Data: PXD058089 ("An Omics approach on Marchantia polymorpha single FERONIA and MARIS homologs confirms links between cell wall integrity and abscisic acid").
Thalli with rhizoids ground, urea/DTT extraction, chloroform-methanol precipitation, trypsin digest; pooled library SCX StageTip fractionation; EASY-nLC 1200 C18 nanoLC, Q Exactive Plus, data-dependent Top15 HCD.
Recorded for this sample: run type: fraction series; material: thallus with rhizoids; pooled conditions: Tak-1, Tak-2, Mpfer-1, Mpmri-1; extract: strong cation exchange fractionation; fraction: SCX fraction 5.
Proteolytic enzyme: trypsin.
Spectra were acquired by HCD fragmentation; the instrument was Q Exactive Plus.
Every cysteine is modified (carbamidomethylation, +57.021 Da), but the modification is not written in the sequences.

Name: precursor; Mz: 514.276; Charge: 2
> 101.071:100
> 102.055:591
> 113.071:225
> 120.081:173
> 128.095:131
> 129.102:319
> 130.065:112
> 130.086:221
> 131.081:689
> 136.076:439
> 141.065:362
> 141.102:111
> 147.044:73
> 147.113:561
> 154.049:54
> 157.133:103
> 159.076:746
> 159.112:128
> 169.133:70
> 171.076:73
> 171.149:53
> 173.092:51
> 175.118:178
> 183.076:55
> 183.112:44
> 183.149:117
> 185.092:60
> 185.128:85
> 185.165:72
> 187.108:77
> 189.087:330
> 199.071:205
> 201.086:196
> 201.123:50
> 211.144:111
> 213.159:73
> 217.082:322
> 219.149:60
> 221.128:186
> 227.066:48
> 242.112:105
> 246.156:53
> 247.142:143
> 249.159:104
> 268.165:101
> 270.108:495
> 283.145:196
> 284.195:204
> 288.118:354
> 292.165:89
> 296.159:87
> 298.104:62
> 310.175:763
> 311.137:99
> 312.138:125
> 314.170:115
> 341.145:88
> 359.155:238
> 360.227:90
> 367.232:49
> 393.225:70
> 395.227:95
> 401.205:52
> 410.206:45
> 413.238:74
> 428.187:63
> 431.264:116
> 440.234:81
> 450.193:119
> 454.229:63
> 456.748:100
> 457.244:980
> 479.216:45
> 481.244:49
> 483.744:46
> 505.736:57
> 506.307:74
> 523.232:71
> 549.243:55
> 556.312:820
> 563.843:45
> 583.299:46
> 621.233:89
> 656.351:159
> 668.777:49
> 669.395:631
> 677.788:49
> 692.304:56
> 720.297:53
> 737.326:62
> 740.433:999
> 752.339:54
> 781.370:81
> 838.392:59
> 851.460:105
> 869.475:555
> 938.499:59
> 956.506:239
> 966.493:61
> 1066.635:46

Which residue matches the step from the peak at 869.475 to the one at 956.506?
They sit 87.031 apart, and that matches serine (S) (residue mass 87.032).

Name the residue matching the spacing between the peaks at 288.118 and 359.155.
A difference of 71.037 is observed; it matches alanine (A), residue mass 71.037.

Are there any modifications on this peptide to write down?
The answer is no.

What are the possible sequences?
ASEAIVFYK (99%)

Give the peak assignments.
mz,ion
740.433,y6
457.244,y3
556.312,y4
310.175,y2
159.076,b2
131.081,a2
669.395,y5
102.055,immonium E
147.113,y1
869.475,y7
270.108,b3-H2O
136.076,immonium Y
141.065,b2-H2O
288.118,b3
189.087,SE-CO internal
217.082,SE internal
129.102,y1-H2O
956.506,y8
359.155,b4
130.086,y1-NH3
199.071,SE-H2O internal
284.195,AIV internal
201.086,EA internal
283.145,FY-CO internal
120.081,immonium F
247.142,VF internal
431.264,AIVF internal
314.170,EAI internal
851.460,y7-H2O
157.133,AI-CO internal
311.137,FY internal
360.227,IVF internal
292.165,y2-H2O
341.145,b4-H2O
296.159,EAI-H2O internal
185.128,AI internal
413.238,EAIV internal
213.159,IV internal
185.165,IV-CO internal
454.229,b5-H2O
219.149,VF-CO internal
938.499,y8-H2O
183.076,EA-H2O internal
401.205,SEAI internal
173.092,EA-CO internal
410.206,VFY internal

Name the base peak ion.
The signal at m/z 740.433 is annotated y6: the last 6 residues (AIVFYK), charge 1+.

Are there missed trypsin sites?
Missed cleavages: none.

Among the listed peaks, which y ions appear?
y1, y2, y3, y4, y5, y6, y7 and y8.